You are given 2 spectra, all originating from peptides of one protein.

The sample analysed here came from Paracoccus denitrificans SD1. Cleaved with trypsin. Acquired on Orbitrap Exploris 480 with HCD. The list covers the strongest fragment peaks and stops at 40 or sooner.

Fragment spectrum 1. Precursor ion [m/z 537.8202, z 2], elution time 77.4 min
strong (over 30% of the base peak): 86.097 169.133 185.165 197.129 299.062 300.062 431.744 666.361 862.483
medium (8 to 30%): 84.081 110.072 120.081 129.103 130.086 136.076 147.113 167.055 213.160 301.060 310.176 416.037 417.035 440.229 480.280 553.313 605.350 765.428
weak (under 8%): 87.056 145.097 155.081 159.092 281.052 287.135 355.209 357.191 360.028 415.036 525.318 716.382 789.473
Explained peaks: 147.11 -> y1 +K; 310.18 -> y2 +Y; 480.28 -> y4 +GL; 666.36 -> y5 +W; 765.43 -> y6 +V; 862.48 -> y7 +P; 431.74 -> y7(2+); 213.16 -> b2 +VL; 129.10 -> y1-18; 130.09 -> y1-17; 185.17 -> a2; 169.13 -> internal PV-28; 197.13 -> internal PV; 357.19 -> internal WGL; 440.23 -> internal PVWG; 553.31 -> internal PVWGL; 84.08 -> immonium K-17; 86.10 -> immonium L/I; 136.08 -> immonium Y; 159.09 -> immonium W
Rank 1: VLPVWGLYK
Confidence: 99%

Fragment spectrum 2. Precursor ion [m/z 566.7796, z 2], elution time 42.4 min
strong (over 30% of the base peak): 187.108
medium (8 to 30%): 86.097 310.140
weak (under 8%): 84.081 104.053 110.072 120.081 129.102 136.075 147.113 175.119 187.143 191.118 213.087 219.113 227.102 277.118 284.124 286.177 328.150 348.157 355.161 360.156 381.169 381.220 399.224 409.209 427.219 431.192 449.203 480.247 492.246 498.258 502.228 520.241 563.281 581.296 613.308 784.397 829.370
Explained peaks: 187.11 -> y2 +PA; 286.18 -> y3 +V; 219.11 -> b2 +AF; 348.16 -> b3 +E; 449.20 -> b4 +T; 520.24 -> b5 +A; 498.26 -> y5-18; 431.19 -> b4-18; 502.23 -> b5-18; 829.37 -> b8-18; 191.12 -> a2; 492.25 -> a5; 227.10 -> internal PE; 277.12 -> internal FE; 310.14 -> internal PET-18; 328.15 -> internal PET; 427.22 -> internal PETV; 120.08 -> immonium F
Rank 1: AFETAPETVPA
Confidence: 99%

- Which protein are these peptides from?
  Asparaginase (Pden_4244, A1B9W4).

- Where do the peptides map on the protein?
  VLPVWGLYK (164-172), AFETAPETVPA (317-327).

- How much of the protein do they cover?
  Out of 327 residues, 20; that is 6%.